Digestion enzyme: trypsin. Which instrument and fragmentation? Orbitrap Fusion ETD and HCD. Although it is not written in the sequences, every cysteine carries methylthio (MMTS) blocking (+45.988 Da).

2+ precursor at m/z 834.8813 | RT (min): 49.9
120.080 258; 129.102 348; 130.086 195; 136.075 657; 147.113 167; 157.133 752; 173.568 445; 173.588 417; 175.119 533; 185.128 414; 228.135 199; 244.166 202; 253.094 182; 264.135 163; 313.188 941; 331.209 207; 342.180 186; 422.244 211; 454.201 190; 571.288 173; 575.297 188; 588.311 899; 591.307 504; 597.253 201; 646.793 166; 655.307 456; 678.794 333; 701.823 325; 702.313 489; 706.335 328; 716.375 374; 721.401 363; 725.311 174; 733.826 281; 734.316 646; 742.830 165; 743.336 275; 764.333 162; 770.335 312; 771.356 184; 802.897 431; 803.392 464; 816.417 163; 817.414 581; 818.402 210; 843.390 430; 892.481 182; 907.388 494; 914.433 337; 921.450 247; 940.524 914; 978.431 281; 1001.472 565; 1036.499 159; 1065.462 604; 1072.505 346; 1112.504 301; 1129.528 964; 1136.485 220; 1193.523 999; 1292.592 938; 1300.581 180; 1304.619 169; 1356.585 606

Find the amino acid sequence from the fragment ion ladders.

Charge 2+ and m/z 834.8813 put the neutral mass of the precursor at 1667.748 Da.

Series: y; read from: C-terminus; start: water plus a proton (19.018):
y1 175.119: +156.101 = R
y 655.307: +480.188 = an open gap
y 770.335: +115.028 = D
y 907.388: +137.053 = H
y 978.431: +71.043 = A
y 1065.462: +87.031 = S
y 1136.485: +71.023 = A
y 1193.523: +57.038 = G
y 1356.585: +163.062 = Y
Whole peptide (MH+) minus the last y ion: 312.17 = an open gap

For the b series, read from the N-terminus and start from a proton (1.007):
b2 185.128: +184.121 = perhaps A + L/I (order unknown)
b3 313.188: +128.060 = Q

Putting the steps together: {184.121}QYGASAHD{480.188}R. This is not a full sequence.

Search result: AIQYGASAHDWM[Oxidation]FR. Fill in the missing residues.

184.121 = AI (calculated 184.121)
480.188 = WM[Oxidation]F (calculated 480.183)
Total: 1667.751 Da calculated, 1667.748 Da from the precursor.

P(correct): 0.99
Peaks accounted for: {"1193.52": "y10", "1129.53": "y10-CH4SO", "313.19": "b3", "1292.59": "y11-CH4SO", "157.13": "a2", "136.08": "imm Y", "734.32": "y12-NH3²⁺", "1356.59": "y11", "1065.46": "y8", "175.12": "y1", "591.31": "y4-CH4SO", "907.39": "y6", "655.31": "y4", "843.39": "y6-CH4SO", "185.13": "b2", "1072.51": "y9-CH4SO", "914.43": "y7-CH4SO", "678.79": "y11²⁺", "706.34": "y5-CH4SO", "770.34": "y5", "733.83": "y12-H2O²⁺", "978.43": "y7", "743.34": "y12²⁺ isotope", "120.08": "imm F", "1136.49": "y9", "597.25": "y10²⁺", "646.79": "y11-CH4SO²⁺", "742.83": "y12²⁺"}